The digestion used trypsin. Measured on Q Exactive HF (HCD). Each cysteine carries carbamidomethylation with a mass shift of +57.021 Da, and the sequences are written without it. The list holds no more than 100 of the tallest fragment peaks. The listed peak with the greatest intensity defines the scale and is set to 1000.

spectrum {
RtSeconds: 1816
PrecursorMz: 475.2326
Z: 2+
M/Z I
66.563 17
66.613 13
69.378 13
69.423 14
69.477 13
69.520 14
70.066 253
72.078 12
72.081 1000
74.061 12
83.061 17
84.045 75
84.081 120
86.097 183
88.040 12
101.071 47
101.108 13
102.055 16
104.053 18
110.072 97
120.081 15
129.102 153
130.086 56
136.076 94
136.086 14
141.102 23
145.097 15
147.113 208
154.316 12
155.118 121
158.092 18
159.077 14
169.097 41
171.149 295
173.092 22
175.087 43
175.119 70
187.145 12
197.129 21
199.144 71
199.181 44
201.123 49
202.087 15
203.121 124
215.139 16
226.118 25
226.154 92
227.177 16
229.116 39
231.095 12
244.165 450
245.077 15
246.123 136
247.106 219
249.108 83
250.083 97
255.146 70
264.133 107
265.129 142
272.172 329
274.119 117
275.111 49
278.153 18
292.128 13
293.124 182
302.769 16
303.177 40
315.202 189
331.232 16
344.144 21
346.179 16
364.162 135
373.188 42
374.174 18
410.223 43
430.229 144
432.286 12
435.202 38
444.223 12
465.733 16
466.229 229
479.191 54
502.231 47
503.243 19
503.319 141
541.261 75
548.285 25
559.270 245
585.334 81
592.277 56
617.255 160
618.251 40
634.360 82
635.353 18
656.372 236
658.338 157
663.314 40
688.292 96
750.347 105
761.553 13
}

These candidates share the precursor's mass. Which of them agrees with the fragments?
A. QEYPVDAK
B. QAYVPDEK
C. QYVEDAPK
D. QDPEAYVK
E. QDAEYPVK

QYVEDAPK, listed as C. Count of matched b and y ions: 1 for A, 1 for B, 7 for C, 1 for D and 1 for E.

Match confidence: probable
Assignments:
y(1): 147.11
y(2): 244.17
y(3): 315.20
y(4): 430.23
y(5): 559.27
y(6): 658.34
b(2): 292.13
y(1)-H2O: 129.10
y(1)-NH3: 130.09
y(2)-H2O: 226.15
y(5)-H2O: 541.26
b(2)-H2O: 274.12
b(3)-H2O: 373.19
b(3)-NH3: 374.17
b(4)-H2O: 502.23
b(5)-H2O: 617.26
b(6)-H2O: 688.29
a(1): 101.07
a(2): 264.13
precursor-H2O^2: 466.23
int(AP-CO): 141.10
int(AP): 169.10
int(VE-CO): 201.12
int(VE): 229.12
int(ED): 245.08
int(VED): 344.14
immonium P: 70.07
immonium V: 72.08
immonium E-H2O: 84.05
immonium K-NH3: 84.08
immonium D: 88.04
immonium K: 101.11
immonium E: 102.06
immonium Y: 136.08